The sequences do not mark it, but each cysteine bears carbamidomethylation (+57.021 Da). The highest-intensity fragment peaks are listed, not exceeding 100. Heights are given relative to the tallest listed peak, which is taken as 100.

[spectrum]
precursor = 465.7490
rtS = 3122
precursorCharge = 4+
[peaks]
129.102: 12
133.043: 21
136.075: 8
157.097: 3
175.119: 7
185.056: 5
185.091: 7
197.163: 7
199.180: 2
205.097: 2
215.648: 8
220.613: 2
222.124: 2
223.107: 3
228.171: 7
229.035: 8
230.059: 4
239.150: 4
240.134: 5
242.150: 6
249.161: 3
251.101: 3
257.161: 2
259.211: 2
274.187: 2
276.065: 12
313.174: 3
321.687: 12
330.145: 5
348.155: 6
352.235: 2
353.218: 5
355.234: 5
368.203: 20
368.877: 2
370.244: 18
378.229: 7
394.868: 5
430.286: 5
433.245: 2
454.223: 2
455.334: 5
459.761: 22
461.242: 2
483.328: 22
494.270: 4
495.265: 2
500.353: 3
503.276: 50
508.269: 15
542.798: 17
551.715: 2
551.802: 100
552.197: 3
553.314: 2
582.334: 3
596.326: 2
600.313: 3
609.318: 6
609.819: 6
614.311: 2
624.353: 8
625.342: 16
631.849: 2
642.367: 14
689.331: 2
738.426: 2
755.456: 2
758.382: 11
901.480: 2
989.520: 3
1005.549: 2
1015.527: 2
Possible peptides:
* KQLICDPSYIPDRVR (99%)
Mass error: -2.9 ppm | Species: Homo sapiens | Precursor neutral mass: 1858.967 Da | Residues the ladder does not order: K1-Q2, P11-D12
Matched peaks: 133.04 immonium C(cam), 136.08 immonium Y, 157.10 internal-PS-CO, 175.12 y1, 185.09 internal-PS, 215.65 y3²⁺, 223.11 internal-SY-CO, 239.15 b2-H2O, 240.13 b2-NH3, 242.15 internal-QL, 251.10 internal-SY, 257.16 b2, 274.19 y2, 276.07 internal-CD, 313.17 b5-H2O²⁺, 321.69 y5²⁺, 330.15 internal-PSY-H2O, 348.16 internal-PSY, 352.24 b3-H2O, 353.22 b3-NH3, 355.23 internal-QLI, 368.20 y9³⁺, 370.24 b3, 378.23 y6²⁺, 430.29 y3, 455.33 a4, 459.76 y7²⁺, 461.24 parent-H2O⁴⁺, 483.33 b4, 494.27 y8-H2O²⁺, 503.28 y8²⁺, 542.80 y9-H2O²⁺, 551.80 y9²⁺, 600.31 y10-H2O²⁺, 609.32 y10²⁺, 609.82 b10²⁺, 624.35 y5-H2O, 625.34 b5-H2O, 642.37 y5, 689.33 y11²⁺, 738.43 y6-NH3, 755.46 y6, 758.38 b6, 901.48 y7-NH3, 1005.55 y8

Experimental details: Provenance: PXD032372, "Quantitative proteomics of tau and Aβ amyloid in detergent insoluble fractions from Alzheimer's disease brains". The sample was prepared from Homo sapiens. Recorded for this sample: material: frontal cortex; clinical group: Alzheimer's disease. Proteins were proteolysed with Lys-N. Instrument used: Orbitrap Eclipse. Fragmentation used: HCD.